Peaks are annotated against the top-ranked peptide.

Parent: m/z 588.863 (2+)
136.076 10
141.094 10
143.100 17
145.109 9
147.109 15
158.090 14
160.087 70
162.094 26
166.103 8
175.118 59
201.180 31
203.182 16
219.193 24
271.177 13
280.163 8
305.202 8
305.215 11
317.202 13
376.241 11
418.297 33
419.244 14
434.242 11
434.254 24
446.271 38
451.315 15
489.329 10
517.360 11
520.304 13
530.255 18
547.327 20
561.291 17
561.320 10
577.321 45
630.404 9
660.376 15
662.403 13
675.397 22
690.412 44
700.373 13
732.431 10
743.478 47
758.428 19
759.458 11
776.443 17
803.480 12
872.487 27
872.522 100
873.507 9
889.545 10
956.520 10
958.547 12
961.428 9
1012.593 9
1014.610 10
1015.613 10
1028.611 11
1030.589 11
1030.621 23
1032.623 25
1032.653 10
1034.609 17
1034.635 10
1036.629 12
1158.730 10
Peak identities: 158.09 (y1-NH3), 175.12 (y1), 271.18 (y2-NH3), 305.22 (tag ion), 434.25 (b1), 675.40 (b3), 743.48 (y6), 758.43 (b4-H2O), 776.44 (b4)
Peptide matches:
- (+304.21)-ELQTILR (prob. 0.65)
- (+304.21)-ELQTIIR (prob. 0.35)
Mass alone cannot separate the I and L versions.

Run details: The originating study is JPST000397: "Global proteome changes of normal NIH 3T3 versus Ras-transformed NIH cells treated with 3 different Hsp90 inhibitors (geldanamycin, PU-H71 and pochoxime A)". The sample originates from Mus musculus. Conditions of this sample: material: cultured fibroblast cells; time: 24 h treatment; medium: DMEM with 10% fetal bovine serum; mixed in run: normal NIH-3T3 and Ras-transformed NIH-3T3 cells treated with vehicle (DMSO), geldanamycin, PU-H71 or pochoxime A. Protease: trypsin. Instrument of acquisition: TripleTOF 5600.